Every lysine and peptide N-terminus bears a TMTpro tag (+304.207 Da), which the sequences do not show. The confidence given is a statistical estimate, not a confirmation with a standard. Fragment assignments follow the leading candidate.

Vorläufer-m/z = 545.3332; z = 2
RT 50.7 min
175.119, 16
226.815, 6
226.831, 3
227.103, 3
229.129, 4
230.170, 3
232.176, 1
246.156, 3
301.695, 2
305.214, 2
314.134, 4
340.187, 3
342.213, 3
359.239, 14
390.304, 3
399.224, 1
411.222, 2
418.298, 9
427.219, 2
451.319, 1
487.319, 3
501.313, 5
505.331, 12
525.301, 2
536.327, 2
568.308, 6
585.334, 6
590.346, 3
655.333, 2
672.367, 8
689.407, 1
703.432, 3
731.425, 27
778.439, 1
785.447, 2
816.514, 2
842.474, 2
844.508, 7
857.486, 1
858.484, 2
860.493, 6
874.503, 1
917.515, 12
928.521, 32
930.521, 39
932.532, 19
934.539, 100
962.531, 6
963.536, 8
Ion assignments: 731.425 [b4] | 175.119 [y1] | 359.239 [y3] | 505.331 [b2] | 418.298 [b1] | 672.367 [y6] | 844.508 [b5] | 585.334 [y5] | 568.308 [y5-NH3] | 314.134 [internal-SPE] | 229.129 [y2-NH3] | 340.187 [internal-PEI] | 390.304 [a1] | 703.432 [a4] | 487.319 [b2-H2O] | 342.213 [y3-NH3] | 246.156 [y2] | 305.214 [intact tag] | 427.219 [internal-SPEI] | 816.514 [a5] | 411.222 [internal-PEIA] | 536.327 [p-H2O^2]
Top hit: LSPEIAR
Est. probability: 95%
Formula: C42[13C]7H85N11[15N]2O14 | Theoretical neutral mass: 1088.6514 Da | Intensity explained: 35% | Backbone bonds with an ion: 5 of 6 | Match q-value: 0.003 | Order not fixed by the main ion series: P3-E4

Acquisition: Proteins were proteolysed with trypsin. Spectra were acquired on Orbitrap Fusion Lumos.